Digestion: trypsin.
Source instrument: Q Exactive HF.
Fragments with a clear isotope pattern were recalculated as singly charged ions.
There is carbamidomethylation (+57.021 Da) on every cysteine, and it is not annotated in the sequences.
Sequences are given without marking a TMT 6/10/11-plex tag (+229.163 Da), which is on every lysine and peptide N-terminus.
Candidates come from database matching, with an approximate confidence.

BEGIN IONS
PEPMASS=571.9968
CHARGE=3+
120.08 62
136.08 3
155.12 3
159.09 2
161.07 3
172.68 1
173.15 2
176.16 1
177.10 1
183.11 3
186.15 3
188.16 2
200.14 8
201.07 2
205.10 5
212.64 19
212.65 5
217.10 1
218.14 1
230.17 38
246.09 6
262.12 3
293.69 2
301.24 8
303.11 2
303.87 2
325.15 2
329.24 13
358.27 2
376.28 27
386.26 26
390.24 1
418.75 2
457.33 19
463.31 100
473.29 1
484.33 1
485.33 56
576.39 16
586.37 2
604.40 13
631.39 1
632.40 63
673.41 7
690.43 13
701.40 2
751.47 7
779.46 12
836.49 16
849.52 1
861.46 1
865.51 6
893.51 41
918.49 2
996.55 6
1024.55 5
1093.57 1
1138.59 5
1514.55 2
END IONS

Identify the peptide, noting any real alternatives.
VGVFFGGMNISK - very high

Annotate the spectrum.
120.08  imm(F)
177.10  int FG-CO
205.10  int FG
230.17  cleaved tag
246.09  int MN
262.12  int FGG
301.24  a1
303.11  int GMN
329.24  b1
358.27  a2
376.28  y1
386.26  b2
457.33  a3
463.31  y2
485.33  b3
576.39  y3
604.40  a4
632.40  b4
673.41  y4-NH3
690.43  y4
751.47  a5
779.46  b5
836.49  b6
861.46  y6-NH3
865.51  a7
893.51  b7
918.49  y7-NH3
996.55  a8
1024.55  b8
1138.59  b9

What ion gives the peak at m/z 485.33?
mz=485.33; ion=b3; description=the first 3 residues (VGV), charge 1+

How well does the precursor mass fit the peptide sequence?
That is an error of -0.2 ppm, since the calculated m/z is 571.9969.

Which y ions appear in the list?
y1, y2, y3 and y4.

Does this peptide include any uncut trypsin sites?
No.